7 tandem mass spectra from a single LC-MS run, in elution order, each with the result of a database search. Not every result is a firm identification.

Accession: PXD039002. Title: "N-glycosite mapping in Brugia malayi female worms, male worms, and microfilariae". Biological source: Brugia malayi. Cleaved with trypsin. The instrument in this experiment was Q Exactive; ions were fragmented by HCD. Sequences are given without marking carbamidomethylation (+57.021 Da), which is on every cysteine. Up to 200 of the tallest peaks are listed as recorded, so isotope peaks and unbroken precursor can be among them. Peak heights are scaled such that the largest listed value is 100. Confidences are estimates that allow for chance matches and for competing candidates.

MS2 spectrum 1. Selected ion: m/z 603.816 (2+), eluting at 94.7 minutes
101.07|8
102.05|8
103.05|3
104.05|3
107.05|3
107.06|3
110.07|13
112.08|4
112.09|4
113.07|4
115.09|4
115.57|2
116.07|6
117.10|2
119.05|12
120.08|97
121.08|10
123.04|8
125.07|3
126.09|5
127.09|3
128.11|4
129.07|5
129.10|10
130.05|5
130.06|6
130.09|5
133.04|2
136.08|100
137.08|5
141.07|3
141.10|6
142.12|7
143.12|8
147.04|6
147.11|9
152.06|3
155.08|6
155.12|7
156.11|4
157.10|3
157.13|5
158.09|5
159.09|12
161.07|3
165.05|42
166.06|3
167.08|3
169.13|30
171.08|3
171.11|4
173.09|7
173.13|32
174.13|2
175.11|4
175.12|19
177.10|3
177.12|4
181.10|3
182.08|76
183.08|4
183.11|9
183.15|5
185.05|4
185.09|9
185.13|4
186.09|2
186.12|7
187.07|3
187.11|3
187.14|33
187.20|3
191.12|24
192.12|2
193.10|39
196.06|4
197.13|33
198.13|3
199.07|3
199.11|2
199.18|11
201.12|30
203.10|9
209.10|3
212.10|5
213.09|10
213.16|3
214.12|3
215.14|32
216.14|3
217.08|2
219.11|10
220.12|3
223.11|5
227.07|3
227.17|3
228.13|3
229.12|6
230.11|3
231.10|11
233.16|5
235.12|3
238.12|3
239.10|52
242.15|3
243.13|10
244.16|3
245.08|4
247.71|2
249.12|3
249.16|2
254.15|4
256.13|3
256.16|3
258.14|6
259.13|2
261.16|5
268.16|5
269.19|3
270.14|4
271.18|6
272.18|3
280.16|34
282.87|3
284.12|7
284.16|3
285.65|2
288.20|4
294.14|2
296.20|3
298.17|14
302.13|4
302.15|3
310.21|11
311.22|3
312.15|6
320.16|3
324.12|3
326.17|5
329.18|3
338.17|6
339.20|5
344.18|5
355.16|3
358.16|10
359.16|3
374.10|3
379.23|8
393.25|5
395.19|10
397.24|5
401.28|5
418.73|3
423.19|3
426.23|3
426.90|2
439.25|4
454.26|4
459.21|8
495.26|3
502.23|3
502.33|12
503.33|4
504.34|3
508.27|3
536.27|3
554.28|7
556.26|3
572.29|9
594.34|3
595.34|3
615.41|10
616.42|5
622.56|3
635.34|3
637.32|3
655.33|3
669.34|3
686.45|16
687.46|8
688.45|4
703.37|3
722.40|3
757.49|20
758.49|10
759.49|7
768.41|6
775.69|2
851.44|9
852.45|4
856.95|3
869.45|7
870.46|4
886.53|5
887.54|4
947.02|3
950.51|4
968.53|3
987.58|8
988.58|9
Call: LTLEDPVTVGY
Estimated confidence: 0.99
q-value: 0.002
Ions assigned:
| m/z | ion |
|---|---|
| 102.05 | immonium E |
| 136.08 | immonium Y |
| 137.08 | immonium Y+i |
| 182.08 | y1 |
| 183.08 | y1+i |
| 187.14 | a2 |
| 197.13 | b2-H2O |
| 198.13 | b2-H2O+i |
| 215.14 | b2 |
| 216.14 | b2+i |
| 239.10 | y2 |
| 258.14 | internal TVG |
| 280.16 | internal PVT-H2O |
| 298.17 | internal PVT |
| 310.21 | b3-H2O |
| 311.22 | b3-H2O+i |
| 312.15 | internal DPV |
| 320.16 | y3-H2O |
| 326.17 | internal TLE-H2O |
| 338.17 | y3 |
| 344.18 | internal TLE |
| 358.16 | internal LED |
| 359.16 | internal LED+i |
| 397.24 | internal PVTV |
| 439.25 | b4-H2O |
| 454.26 | internal PVTVG |
| 459.21 | internal TLED |
| 554.28 | b5-H2O |
| 572.29 | b5 |
| 635.34 | y6 |
| 669.34 | b6 |
| 768.41 | b7 |
| 851.44 | b8-H2O |
| 852.45 | b8-H2O+i |
| 869.45 | b8 |
| 870.46 | b8+i |
| 950.51 | b9-H2O |
| 968.53 | b9 |

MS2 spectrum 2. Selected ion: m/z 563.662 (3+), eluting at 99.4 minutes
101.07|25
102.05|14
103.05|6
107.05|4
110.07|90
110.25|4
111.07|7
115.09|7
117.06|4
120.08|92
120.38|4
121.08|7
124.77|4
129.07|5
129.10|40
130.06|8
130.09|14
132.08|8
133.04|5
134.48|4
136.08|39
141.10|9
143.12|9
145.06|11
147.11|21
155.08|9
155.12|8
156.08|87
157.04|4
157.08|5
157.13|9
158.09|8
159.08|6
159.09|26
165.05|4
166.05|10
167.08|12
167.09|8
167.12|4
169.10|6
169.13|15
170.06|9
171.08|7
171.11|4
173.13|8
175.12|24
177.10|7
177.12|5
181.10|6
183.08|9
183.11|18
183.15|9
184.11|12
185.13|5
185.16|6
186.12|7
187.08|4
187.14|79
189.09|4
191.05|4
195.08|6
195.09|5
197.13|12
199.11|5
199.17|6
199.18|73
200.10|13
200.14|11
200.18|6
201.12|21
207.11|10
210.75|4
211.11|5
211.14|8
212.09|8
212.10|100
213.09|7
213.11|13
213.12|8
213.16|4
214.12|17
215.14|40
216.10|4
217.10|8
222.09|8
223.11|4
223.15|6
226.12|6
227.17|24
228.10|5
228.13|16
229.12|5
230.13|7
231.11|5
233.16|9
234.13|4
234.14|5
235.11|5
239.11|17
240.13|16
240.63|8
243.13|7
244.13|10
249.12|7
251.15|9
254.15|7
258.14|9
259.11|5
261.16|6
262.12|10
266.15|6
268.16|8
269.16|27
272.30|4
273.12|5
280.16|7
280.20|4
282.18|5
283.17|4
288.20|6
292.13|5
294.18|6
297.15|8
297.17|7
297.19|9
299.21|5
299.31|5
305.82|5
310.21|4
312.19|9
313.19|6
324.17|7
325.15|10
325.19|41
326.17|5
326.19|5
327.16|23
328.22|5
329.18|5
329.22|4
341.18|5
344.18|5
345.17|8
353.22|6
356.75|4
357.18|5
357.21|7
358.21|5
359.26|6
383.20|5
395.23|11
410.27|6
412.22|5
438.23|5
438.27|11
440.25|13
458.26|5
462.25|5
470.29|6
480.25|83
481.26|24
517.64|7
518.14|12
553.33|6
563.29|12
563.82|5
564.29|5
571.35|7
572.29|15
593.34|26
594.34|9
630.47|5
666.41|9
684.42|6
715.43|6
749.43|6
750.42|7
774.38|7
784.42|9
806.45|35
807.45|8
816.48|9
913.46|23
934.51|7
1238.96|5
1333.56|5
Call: LLSGVTIAQGGVLPNIH
Estimated confidence: 0.99
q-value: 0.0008
Ions assigned:
| m/z | ion |
|---|---|
| 101.07 | immonium Q |
| 110.07 | immonium H |
| 111.07 | immonium H+i |
| 156.08 | y1 |
| 157.08 | y1+i |
| 199.18 | a2 |
| 200.18 | a2+i |
| 214.12 | internal GGV |
| 226.12 | internal SGV-H2O |
| 227.17 | b2 |
| 240.13 | internal LSG-H2O |
| 240.63 | y4^2 |
| 244.13 | internal SGV |
| 251.15 | y2-H2O |
| 258.14 | internal LSG |
| 269.16 | y2 |
| 297.17 | y5^2 |
| 310.21 | internal VLP |
| 313.19 | internal IAQ |
| 325.19 | internal LPN |
| 326.19 | internal LPN+i |
| 345.17 | internal SGVT |
| 353.22 | b4-H2O |
| 357.21 | internal LSGV |
| 383.20 | y3 |
| 438.27 | internal LPNI |
| 462.25 | y4-H2O |
| 470.29 | b5 |
| 480.25 | y4 |
| 481.26 | y4+i |
| 553.33 | b6-H2O |
| 571.35 | b6 |
| 593.34 | y5 |
| 594.34 | y5+i |
| 666.41 | b7-H2O |
| 684.42 | b7 |
| 749.43 | y7 |
| 806.45 | y8 |
| 807.45 | y8+i |
| 934.51 | y9 |

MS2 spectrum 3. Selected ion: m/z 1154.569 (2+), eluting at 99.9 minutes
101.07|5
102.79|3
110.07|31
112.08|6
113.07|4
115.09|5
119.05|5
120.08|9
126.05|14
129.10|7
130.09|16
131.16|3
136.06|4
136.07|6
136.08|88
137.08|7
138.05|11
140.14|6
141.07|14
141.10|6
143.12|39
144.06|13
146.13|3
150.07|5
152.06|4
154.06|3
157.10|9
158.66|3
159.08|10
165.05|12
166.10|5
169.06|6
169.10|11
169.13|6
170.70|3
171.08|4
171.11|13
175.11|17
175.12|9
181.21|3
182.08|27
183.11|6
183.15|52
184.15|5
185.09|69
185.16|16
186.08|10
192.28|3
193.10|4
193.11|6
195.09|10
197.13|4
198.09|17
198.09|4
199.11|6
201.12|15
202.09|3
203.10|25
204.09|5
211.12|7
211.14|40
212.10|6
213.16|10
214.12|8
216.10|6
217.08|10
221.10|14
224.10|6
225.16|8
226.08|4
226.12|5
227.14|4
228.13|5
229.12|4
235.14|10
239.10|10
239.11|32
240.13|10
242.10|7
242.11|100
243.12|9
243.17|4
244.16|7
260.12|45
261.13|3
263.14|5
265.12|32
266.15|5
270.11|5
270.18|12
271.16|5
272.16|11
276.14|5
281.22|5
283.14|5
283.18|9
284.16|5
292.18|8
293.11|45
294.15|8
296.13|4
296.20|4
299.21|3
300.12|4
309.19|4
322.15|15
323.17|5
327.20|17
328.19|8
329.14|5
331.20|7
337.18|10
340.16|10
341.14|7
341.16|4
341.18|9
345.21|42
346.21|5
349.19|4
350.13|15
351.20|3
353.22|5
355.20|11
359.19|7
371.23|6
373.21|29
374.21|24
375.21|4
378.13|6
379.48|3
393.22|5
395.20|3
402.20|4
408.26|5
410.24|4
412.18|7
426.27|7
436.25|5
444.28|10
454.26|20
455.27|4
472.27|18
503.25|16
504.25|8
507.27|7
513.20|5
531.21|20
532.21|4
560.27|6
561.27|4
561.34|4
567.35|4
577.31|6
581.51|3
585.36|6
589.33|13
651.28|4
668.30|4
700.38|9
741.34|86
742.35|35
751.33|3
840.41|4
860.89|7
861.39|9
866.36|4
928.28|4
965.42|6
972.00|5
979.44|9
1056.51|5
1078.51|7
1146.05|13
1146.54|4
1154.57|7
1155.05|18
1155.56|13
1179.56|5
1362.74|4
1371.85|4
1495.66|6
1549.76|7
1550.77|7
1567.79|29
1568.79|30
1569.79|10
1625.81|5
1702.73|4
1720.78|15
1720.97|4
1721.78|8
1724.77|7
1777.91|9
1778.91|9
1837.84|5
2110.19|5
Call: TTGIVLDTGDGVTHTVPIYEGY
Estimated confidence: 0.99
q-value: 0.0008
Ions assigned:
| m/z | ion |
|---|---|
| 110.07 | immonium H |
| 129.10 | internal GV-CO |
| 136.08 | immonium Y |
| 137.08 | immonium Y+i |
| 141.07 | internal TG-H2O |
| 143.12 | internal GI-CO |
| 157.10 | internal GV |
| 159.08 | internal TG |
| 169.13 | internal VP-CO |
| 171.11 | internal GI |
| 175.11 | a2 |
| 182.08 | y1 |
| 183.11 | internal VT-H2O |
| 183.15 | internal PI-CO |
| 184.15 | internal PI-CO+i |
| 185.09 | b2-H2O |
| 185.16 | internal IV-CO |
| 197.13 | internal VP |
| 201.12 | internal VT |
| 203.10 | b2 |
| 211.12 | internal TH-CO |
| 211.14 | internal PI |
| 213.16 | internal IV |
| 217.08 | internal DT |
| 221.10 | internal TH-H2O |
| 229.12 | internal LD |
| 239.10 | y2 |
| 239.11 | internal TH |
| 242.11 | b3-H2O |
| 243.12 | b3-H2O+i |
| 260.12 | b3 |
| 261.13 | b3+i |
| 265.12 | internal YE-CO |
| 270.18 | internal GIV |
| 272.16 | internal TGI |
| 293.11 | internal YE |
| 322.15 | internal THT-H2O |
| 328.19 | internal VLD |
| 329.14 | internal GDGV |
| 340.16 | internal THT |
| 341.16 | internal THT+i |
| 345.21 | a4 |
| 346.21 | a4+i |
| 350.13 | y3-H2O |
| 355.20 | b4-H2O |
| 371.23 | internal TGIV |
| 373.21 | b4 |
| 374.21 | internal PIY |
| 375.21 | internal PIY+i |
| 395.20 | internal GVTH |
| 444.28 | a5 |
| 454.26 | b5-H2O |
| 455.27 | b5-H2O+i |
| 472.27 | b5 |
| 503.25 | internal PIYE |
| 504.25 | internal PIYE+i |
| 513.20 | y4-H2O |
| 531.21 | y4 |
| 532.21 | y4+i |
| 560.27 | internal PIYEG |
| 561.27 | internal PIYEG+i |
| 567.35 | b6-H2O |
| 585.36 | b6 |
| 700.38 | b7 |
| 741.34 | y6 |
| 742.35 | y6+i |
| 840.41 | y7 |
| 1078.51 | y9 |
| 1146.05 | precursor-NH3^2 |
| 1146.54 | precursor-NH3^2+i |
| 1154.57 | precursor^2 |
| 1179.56 | y10 |
| 1549.76 | b16-H2O |
| 1550.77 | b16-H2O+i |
| 1567.79 | b16 |
| 1568.79 | b16+i |
| 1569.79 | b16+2i |
| 1777.91 | b18 |
| 1778.91 | b18+i |

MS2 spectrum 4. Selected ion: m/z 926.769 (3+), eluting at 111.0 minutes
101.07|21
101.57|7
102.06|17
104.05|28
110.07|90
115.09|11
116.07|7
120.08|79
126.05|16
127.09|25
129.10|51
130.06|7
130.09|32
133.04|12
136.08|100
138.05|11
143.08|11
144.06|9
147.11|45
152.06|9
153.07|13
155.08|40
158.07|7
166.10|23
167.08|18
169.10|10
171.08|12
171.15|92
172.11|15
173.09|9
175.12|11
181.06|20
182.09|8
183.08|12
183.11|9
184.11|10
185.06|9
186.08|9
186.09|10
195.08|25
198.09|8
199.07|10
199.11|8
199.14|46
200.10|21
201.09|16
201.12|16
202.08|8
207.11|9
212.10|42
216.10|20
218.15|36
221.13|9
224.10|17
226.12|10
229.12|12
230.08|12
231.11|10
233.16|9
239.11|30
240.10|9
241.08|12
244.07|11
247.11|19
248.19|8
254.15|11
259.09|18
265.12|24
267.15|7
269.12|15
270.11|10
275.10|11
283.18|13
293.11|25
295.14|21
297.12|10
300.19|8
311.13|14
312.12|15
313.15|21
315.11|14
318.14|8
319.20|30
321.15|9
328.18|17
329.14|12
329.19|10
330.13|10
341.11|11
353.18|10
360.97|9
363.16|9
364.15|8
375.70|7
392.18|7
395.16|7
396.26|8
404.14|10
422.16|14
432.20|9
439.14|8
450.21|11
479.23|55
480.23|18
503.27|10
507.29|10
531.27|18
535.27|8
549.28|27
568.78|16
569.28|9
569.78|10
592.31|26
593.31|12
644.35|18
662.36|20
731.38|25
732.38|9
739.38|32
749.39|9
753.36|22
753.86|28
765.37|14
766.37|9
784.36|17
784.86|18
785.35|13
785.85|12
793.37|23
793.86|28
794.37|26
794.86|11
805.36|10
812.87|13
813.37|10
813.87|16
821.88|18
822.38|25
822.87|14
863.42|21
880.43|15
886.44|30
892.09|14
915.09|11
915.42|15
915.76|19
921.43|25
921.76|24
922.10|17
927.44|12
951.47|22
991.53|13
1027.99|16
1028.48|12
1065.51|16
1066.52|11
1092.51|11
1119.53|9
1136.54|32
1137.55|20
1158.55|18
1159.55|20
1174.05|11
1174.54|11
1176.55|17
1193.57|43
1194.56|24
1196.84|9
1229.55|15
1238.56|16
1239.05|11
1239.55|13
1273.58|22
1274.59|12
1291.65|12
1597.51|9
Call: HTGPGVLSMANAGPNTN(+0.98)GSQFFICTAK
Estimated confidence: 0.95
Ions assigned:
| m/z | ion |
|---|---|
| 101.07 | immonium Q |
| 104.05 | immonium M |
| 110.07 | immonium H |
| 120.08 | immonium F |
| 127.09 | internal GP-CO |
| 129.10 | y1-H2O |
| 130.09 | y1-NH3 |
| 133.04 | immonium C(cam) |
| 147.11 | y1 |
| 155.08 | internal GP |
| 173.09 | internal TA |
| 184.11 | internal PN-CO |
| 186.09 | internal AN |
| 198.09 | internal NT-H2O |
| 201.12 | y2-NH3 |
| 212.10 | internal PN |
| 216.10 | internal NT |
| 218.15 | y2 |
| 226.12 | internal AGP |
| 231.11 | y4-H2O^2 |
| 239.11 | b2 |
| 254.15 | internal PGV |
| 267.15 | internal FF-CO |
| 269.12 | internal GPN |
| 295.14 | internal FF |
| 300.19 | internal VLS |
| 313.15 | internal PNT |
| 319.20 | y3 |
| 363.16 | internal SQF |
| 432.20 | b5-H2O |
| 450.21 | b5 |
| 479.23 | y4 |
| 480.23 | y4+i |
| 531.27 | b6-H2O |
| 549.28 | b6 |
| 568.78 | b12^2 |
| 569.28 | b12^2+i |
| 569.78 | b12^2+2i |
| 592.31 | y5 |
| 593.31 | y5+i |
| 644.35 | b7-H2O |
| 662.36 | b7 |
| 731.38 | b8-H2O |
| 732.38 | b8-H2O+i |
| 739.38 | y6 |
| 749.39 | b8 |
| 753.36 | b16^2 |
| 753.86 | b16^2+i |
| 784.36 | y14-H2O^2 |
| 784.86 | y14-NH3^2 |
| 785.35 | y14-NH3^2+i |
| 785.85 | y14-NH3^2+2i |
| 793.37 | y14^2 |
| 793.86 | y14^2+i |
| 794.37 | y14^2+2i |
| 794.86 | y14^2+3i |
| 812.87 | y15-H2O^2 |
| 813.37 | y15-H2O^2+i |
| 813.87 | y15-H2O^2+2i |
| 821.88 | y15^2 |
| 822.38 | y15^2+i |
| 822.87 | y15^2+2i |
| 880.43 | b9 |
| 886.44 | y7 |
| 951.47 | b10 |
| 1065.51 | b11 |
| 1066.52 | b11+i |
| 1119.53 | b12-NH3 |
| 1136.54 | b12 |
| 1137.55 | b12+i |
| 1158.55 | y10 |
| 1159.55 | y10+i |
| 1176.55 | b13-NH3 |
| 1193.57 | b13 |
| 1194.56 | b13+i |
| 1273.58 | y11 |

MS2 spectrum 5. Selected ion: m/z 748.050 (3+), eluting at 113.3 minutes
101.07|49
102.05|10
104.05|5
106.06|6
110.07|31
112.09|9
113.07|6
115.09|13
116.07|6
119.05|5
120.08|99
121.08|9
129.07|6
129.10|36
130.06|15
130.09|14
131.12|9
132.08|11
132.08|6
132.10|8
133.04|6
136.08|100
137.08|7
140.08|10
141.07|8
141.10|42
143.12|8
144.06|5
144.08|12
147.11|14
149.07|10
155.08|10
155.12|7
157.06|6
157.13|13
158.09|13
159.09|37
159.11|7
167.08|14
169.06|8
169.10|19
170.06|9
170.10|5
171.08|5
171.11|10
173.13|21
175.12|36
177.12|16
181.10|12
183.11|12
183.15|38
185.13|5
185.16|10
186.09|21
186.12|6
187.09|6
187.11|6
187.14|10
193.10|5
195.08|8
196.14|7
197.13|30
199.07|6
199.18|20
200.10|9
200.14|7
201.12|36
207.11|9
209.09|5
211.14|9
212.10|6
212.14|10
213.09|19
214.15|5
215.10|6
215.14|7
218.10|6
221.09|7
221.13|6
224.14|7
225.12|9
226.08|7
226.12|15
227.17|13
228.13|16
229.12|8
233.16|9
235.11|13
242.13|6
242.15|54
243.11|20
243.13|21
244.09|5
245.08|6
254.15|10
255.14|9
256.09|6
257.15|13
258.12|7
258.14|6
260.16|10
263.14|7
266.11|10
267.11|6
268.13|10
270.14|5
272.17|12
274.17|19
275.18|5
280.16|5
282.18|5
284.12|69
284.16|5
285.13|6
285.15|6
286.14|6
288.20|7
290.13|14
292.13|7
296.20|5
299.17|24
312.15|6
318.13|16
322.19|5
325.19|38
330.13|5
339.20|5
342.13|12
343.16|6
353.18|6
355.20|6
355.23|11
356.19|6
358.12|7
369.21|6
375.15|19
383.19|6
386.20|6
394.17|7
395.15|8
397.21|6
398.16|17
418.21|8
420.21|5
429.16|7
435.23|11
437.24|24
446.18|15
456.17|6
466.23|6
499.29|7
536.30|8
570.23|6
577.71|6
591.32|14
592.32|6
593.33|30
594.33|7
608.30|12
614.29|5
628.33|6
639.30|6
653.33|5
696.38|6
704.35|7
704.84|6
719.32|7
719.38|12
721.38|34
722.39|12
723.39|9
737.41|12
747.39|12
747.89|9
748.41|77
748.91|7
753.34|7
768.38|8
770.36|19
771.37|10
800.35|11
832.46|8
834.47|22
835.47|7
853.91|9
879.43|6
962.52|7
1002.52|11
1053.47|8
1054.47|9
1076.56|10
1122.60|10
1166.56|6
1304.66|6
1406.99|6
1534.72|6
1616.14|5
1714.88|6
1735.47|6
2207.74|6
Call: WMGAPINPADINQLQGVYPR at M+2
Estimated confidence: 0.98
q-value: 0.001
Ions assigned:
| m/z | ion |
|---|---|
| 101.07 | immonium Q |
| 104.05 | immonium M |
| 112.09 | immonium R-NH3 |
| 136.08 | immonium Y |
| 137.08 | immonium Y+i |
| 158.09 | y1-NH3 |
| 159.09 | immonium W |
| 175.12 | y1 |
| 255.14 | y2-NH3 |
| 272.17 | y2 |
| 290.13 | a2 |
| 318.13 | b2 |
| 375.15 | b3 |
| 418.21 | y3-NH3 |
| 435.23 | y3 |
| 446.18 | b4 |
| 591.32 | y5 |
| 592.32 | y5+i |
| 593.33 | y5+2i |
| 594.33 | y5+3i |
| 719.38 | y6 |
| 753.34 | b7-NH3 |
| 770.36 | b7 |
| 771.37 | b7+i |
| 832.46 | y7 |
| 1053.47 | b10 |
| 1054.47 | b10+i |
| 1166.56 | b11 |

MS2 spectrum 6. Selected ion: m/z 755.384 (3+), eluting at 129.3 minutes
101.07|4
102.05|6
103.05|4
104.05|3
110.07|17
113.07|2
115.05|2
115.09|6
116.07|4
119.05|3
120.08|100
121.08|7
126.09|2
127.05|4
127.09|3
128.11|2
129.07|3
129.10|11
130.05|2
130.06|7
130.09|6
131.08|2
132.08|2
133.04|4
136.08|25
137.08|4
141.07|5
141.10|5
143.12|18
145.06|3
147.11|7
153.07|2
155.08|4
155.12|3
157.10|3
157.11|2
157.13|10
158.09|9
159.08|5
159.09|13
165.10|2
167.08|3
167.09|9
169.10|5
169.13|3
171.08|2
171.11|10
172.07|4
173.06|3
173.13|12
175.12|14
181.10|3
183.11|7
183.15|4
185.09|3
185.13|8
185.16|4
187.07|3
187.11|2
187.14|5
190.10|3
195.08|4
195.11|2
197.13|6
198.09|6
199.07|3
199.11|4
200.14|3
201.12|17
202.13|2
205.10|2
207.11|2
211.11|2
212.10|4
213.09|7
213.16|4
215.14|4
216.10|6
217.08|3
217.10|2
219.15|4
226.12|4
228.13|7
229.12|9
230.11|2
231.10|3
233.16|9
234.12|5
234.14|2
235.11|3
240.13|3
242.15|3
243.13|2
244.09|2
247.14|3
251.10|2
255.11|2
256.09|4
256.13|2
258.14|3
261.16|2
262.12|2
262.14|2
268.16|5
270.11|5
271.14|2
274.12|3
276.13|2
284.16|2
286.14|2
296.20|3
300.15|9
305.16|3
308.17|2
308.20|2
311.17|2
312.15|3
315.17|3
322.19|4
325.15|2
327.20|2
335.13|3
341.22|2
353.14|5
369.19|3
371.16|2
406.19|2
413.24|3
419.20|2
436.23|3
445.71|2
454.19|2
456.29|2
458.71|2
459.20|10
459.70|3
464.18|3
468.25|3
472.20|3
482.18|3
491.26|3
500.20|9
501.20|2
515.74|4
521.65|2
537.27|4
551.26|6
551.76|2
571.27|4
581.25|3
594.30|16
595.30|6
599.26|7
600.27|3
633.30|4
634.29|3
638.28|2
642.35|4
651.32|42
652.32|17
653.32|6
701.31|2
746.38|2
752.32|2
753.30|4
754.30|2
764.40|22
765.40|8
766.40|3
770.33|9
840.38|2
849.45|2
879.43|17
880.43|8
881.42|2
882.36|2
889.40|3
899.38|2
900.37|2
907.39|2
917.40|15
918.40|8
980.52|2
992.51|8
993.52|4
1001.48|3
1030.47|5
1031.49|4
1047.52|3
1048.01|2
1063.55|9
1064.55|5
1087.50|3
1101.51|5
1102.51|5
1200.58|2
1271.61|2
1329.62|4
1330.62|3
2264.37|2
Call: AVPN(+0.98)GTEVGNFLALDLGGTNFR at M+1
Estimated confidence: 0.70
Other candidates: AVPNGTEVGN(+0.98)FLALDLGGTNFR at M+1 [0.20]
Ions assigned for the leading candidate:
| m/z | ion |
|---|---|
| 102.05 | immonium E |
| 120.08 | immonium F |
| 121.08 | immonium F+i |
| 143.12 | a2 |
| 157.11 | y1-H2O |
| 158.09 | y1-NH3 |
| 171.11 | b2 |
| 175.12 | y1 |
| 198.09 | internal GGT-H2O |
| 216.10 | internal GGT |
| 228.13 | internal LGG |
| 268.16 | b3 |
| 270.11 | internal PN(+0.98)G |
| 271.14 | internal VGN |
| 286.14 | internal EVG |
| 300.15 | internal ALD |
| 305.16 | y2-NH3 |
| 312.15 | internal VPN(+0.98) |
| 322.19 | y2 |
| 371.16 | internal PN(+0.98)GT |
| 413.24 | internal LALD |
| 419.20 | y3-NH3 |
| 436.23 | y3 |
| 500.20 | internal PN(+0.98)GTE |
| 501.20 | internal PN(+0.98)GTE+i |
| 537.27 | y4 |
| 594.30 | y5 |
| 595.30 | y5+i |
| 599.26 | internal PN(+0.98)GTEV |
| 600.27 | internal PN(+0.98)GTEV+i |
| 633.30 | y6-H2O |
| 634.29 | y6-NH3 |
| 651.32 | y6 |
| 652.32 | y6+i |
| 653.32 | y6+2i |
| 746.38 | y7-H2O |
| 764.40 | y7 |
| 765.40 | y7+i |
| 766.40 | y7+2i |
| 879.43 | y8 |
| 880.43 | y8+i |
| 992.51 | y9 |
| 993.52 | y9+i |
| 1063.55 | y10 |
| 1064.55 | y10+i |
| 1087.50 | b11 |
| 1200.58 | b12 |
| 1271.61 | b13 |

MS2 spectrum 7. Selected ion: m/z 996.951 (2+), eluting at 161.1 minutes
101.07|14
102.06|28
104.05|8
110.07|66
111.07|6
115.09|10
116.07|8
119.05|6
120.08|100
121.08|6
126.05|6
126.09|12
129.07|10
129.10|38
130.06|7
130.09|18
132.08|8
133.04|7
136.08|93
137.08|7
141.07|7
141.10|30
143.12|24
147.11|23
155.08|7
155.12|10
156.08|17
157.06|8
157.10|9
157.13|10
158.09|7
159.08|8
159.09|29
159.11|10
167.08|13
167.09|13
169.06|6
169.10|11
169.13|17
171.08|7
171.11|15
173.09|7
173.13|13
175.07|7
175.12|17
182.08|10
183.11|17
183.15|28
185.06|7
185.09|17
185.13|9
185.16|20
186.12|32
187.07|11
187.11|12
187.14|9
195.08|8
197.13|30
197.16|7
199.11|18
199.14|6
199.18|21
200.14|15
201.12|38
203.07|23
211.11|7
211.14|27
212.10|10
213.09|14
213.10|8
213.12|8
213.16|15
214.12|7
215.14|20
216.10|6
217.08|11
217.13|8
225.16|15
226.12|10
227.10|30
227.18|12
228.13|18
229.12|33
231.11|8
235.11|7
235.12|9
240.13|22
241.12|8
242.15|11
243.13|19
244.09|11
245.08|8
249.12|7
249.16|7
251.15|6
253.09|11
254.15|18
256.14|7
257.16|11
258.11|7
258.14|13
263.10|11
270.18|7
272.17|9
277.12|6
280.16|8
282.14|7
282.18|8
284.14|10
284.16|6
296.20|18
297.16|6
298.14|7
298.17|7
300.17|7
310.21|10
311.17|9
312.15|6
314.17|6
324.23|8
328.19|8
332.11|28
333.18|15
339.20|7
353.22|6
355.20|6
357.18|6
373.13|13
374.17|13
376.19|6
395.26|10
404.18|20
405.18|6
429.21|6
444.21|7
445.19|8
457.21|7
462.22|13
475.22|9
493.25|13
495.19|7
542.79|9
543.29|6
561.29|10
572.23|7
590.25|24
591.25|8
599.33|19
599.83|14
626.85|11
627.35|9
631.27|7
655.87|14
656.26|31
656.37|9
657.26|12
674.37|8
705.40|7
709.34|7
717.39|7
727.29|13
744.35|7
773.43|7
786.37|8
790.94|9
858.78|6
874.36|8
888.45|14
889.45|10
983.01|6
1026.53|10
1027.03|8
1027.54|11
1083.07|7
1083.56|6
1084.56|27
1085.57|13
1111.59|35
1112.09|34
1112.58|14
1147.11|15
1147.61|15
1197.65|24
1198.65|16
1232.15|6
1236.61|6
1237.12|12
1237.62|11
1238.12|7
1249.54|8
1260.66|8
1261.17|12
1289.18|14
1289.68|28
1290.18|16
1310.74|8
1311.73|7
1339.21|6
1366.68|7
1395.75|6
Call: unidentified